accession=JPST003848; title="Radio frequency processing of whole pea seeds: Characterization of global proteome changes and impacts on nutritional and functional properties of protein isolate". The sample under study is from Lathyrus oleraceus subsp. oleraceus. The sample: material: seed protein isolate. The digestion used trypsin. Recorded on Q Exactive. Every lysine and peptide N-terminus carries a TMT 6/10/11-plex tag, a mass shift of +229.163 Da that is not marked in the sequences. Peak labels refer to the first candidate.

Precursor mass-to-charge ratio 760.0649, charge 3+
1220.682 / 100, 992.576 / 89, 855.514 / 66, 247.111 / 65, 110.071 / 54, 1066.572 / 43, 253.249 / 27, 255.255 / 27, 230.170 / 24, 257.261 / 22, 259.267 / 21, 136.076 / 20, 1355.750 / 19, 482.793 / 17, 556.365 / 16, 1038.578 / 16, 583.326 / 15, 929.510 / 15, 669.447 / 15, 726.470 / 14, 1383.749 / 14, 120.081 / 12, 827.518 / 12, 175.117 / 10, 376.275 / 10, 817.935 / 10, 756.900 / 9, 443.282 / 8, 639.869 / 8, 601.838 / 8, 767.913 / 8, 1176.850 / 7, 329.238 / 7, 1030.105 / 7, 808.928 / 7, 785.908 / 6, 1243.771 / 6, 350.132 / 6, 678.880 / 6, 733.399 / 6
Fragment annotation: y2 +PM = 247.111, b1 +V = 329.238, b2 +N = 443.282, b3 +L = 556.365, b4 +I = 669.447, b5 +G = 726.470, b6 +E = 855.514, b7 +H = 992.576, b9 +ID = 1220.682, b10 +Y = 1383.749, b11 2+ +E = 756.900, b9-H2O 2+ = 601.838, a6 = 827.518, a10 = 1355.750, YEG internal = 350.132, imm(H) = 110.071, imm(Y) = 136.076, cleaved tag = 230.170
Best candidate: VNLIGEHIDYEGYSVLPM (prob. 0.90)
Modifications: only the fixed ones
Formula: C101[13C]4H161N22[15N]O31S
Theoretical neutral mass: 2277.1554 Da
Mass error: +7.7 ppm
Share of listed intensity explained: 64%
Bonds covered: 11 of 17
Peptide ends: one end was not made by the enzyme
Residues whose order the peaks leave open: I8-D9, G12-L16, P17-M18